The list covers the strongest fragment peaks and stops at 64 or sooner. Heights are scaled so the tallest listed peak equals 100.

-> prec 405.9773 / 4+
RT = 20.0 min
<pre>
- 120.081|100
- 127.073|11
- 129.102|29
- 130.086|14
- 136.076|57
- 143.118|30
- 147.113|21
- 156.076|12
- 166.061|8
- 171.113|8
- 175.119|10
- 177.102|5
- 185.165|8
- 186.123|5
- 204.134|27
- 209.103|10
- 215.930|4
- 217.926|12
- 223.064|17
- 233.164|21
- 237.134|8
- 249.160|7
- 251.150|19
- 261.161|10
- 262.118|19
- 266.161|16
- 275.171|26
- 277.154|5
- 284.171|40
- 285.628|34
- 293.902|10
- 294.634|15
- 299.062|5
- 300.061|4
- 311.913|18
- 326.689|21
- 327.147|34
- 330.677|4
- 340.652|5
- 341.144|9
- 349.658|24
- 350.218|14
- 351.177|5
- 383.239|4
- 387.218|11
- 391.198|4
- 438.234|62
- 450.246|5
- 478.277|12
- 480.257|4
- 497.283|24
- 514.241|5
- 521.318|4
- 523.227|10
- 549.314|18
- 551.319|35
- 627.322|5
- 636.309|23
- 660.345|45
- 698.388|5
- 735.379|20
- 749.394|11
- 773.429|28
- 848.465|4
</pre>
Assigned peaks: y1-H2O at 129.102, y1-NH3 at 130.086, Y immonium at 136.076, y1 at 147.113, a2 at 185.165, y2-H2O at 266.161, y2 at 284.171, y5++ at 330.677, b3 at 350.218, int NVH at 351.177, y3 at 383.239, y6++ at 387.218, int LYN at 391.198, b5 at 478.277, y4-NH3 at 480.257, y4 at 497.283, int YNVH at 514.241, a6 at 521.318, b6 at 549.314, y5 at 660.345, b8 at 735.379, y6 at 773.429, b9 at 848.465
Peptide matches:
#1 VIHAGAEGILYNVHK (99%)
Modified residues: none
Theoretical neutral mass: 1619.8784 Da
Precursor error: +1.1 ppm
Intensity explained: 36%
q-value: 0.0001
Residues the ladder does not order: V1-H3, A4-G5, E7-G8
Looks chimeric with: GGFIYAGK, charge 2, m/z 406.72; its peaks: y2 at 204.134, b3 at 262.118, y3 at 275.171, y4 at 438.234, y5 at 551.319, y6 at 698.388

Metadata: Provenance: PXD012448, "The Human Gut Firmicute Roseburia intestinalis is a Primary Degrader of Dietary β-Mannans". Taxon: Roseburia intestinalis L1-82. Recorded for this sample: strain: L1-82; genome: PRJNA30005; medium: YCFA with 0.5% glucose; time: mid-exponential phase. The enzyme used for digestion was trypsin. The spectra come from Q Exactive, and fragmentation was by HCD.